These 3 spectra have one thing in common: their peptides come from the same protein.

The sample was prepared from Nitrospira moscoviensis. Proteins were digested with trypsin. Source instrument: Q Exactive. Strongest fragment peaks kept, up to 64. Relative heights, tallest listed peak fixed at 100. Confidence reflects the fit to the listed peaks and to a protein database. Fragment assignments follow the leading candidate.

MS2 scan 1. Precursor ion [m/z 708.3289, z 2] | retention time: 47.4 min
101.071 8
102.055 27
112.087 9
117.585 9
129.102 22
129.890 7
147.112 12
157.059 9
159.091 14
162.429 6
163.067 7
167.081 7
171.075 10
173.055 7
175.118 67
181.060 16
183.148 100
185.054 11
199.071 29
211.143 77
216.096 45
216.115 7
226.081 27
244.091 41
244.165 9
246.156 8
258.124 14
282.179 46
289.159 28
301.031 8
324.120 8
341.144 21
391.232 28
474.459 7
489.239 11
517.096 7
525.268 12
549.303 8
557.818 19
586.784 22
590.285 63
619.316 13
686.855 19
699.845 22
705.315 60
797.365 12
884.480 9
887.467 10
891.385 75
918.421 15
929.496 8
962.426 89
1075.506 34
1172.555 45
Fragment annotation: y1 at 175.118; y2 at 289.159; y4 at 489.239; y5 at 590.285; y6 at 705.315; y7 at 891.385; y8 at 962.426; y9 at 1075.506; y10 at 1172.555; y10(2+) at 586.784; b2 at 244.091; b3 at 341.144; b5 at 525.268; b2-H2O at 226.081; b3-NH3 at 324.120; a2 at 216.096; PL-CO internal at 183.148; PL internal at 211.143; AW internal at 258.124; PLA internal at 282.179; imm E at 102.055; imm R-NH3 at 112.087; imm W at 159.091
Proposed peptides: {"NEPLAWDTAENR": 0.99}

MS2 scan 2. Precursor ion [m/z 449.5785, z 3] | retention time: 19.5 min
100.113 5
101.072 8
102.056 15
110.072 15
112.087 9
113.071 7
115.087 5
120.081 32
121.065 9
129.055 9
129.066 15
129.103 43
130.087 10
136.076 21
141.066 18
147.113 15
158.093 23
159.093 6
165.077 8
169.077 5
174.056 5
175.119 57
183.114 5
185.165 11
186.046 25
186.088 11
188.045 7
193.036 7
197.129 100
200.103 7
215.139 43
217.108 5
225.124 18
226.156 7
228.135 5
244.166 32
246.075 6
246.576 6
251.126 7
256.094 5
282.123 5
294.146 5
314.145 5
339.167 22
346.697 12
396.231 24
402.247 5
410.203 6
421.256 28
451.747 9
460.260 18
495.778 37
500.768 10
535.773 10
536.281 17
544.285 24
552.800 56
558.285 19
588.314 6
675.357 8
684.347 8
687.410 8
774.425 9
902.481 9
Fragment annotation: y1 at 175.119; y3 at 421.256; y4 at 536.281; y5(2+) at 346.697; y6(2+) at 396.231; y7(2+) at 460.260; y8(2+) at 495.778; y9(2+) at 552.800; y1-NH3 at 158.093; y5-NH3 at 675.357; y6-NH3 at 774.425; y7-NH3 at 902.481; y7-NH3(2+) at 451.747; y9-NH3(2+) at 544.285; b2-H2O at 225.124; b3-H2O at 339.167; b4-H2O at 410.203; a1 at 102.056; a2 at 215.139; NA internal at 186.088; AQ internal at 200.103; LN internal at 228.135; NAQ internal at 314.145; imm Q at 101.072; imm R-NH3 at 112.087; imm F at 120.081
Proposed peptides: {"ELNAQVRDFVR": 0.99}

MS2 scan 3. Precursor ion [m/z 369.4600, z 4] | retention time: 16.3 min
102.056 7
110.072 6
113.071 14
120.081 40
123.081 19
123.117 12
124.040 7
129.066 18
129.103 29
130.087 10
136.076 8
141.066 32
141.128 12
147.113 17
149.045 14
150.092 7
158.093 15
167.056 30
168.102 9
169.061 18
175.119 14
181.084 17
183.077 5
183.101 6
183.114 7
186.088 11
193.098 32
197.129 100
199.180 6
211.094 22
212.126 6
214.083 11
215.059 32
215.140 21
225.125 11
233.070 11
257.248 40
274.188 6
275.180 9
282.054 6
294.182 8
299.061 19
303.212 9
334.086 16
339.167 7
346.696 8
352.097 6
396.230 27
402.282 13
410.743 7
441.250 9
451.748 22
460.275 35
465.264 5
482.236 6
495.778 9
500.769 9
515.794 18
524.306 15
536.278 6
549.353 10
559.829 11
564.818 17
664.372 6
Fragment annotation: y1 at 147.113; y2 at 303.212; y3 at 402.282; y4 at 549.353; y4(2+) at 275.180; y5 at 664.372; y6(2+) at 410.743; y7(2+) at 460.275; y8(2+) at 524.306; y9(2+) at 559.829; y1-H2O at 129.103; y1-NH3 at 130.087; y8-NH3(2+) at 515.794; b2-H2O at 225.125; b3-H2O at 339.167; a1 at 102.056; a2 at 215.140; imm F at 120.081
Proposed peptides: {"ELNAQVRDFVRK": 0.99}

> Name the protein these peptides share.
Lipoprotein (NITMOv2_3178, A0A0K2GG27).

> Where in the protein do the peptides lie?
NEPLAWDTAENR (60-71), ELNAQVRDFVR (158-168), ELNAQVRDFVRK (158-169).

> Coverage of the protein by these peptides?
13% of the sequence (24 out of 188 residues).